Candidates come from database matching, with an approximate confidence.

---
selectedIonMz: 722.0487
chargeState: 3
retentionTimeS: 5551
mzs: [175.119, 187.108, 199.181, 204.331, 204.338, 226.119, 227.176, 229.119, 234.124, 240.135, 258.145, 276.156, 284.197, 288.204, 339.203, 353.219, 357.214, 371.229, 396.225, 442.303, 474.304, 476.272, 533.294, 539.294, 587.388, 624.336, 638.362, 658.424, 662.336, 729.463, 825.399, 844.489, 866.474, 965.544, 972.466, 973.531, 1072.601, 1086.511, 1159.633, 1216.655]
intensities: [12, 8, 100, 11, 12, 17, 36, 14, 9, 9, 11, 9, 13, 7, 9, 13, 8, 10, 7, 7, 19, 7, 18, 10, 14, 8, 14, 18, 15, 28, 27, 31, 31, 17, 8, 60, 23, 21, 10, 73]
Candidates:
#1 KNPQAVLDVLNFYEGSIEK (99%)
PTMs: none | Chemical formula: C98H154N24O31 | Error: +1.4 ppm | Matched intensity: 31% | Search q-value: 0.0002 | Neutral mass: 2163.124 Da | Residues whose order the peaks leave open: K1-A5, L7-D8, S16-I17, E18-K19
Peak assignments:
| m/z | ion |
|---|---|
| 226.12 | b2-NH3 |
| 258.15 | y2-H2O |
| 276.16 | y2 |
| 284.20 | int AVL |
| 371.23 | y3-H2O |
| 396.23 | int PQAV |
| 476.27 | y4 |
| 533.29 | y5 |
| 539.29 | b5 |
| 624.34 | int PQAVLD |
| 638.36 | b6 |
| 662.34 | y6 |
| 825.40 | y7 |
| 866.47 | b8 |
| 965.54 | b9 |
| 972.47 | y8 |
| 1086.51 | y9 |

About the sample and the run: Protein digestion was performed with trypsin. Analysis was carried out on Q Exactive.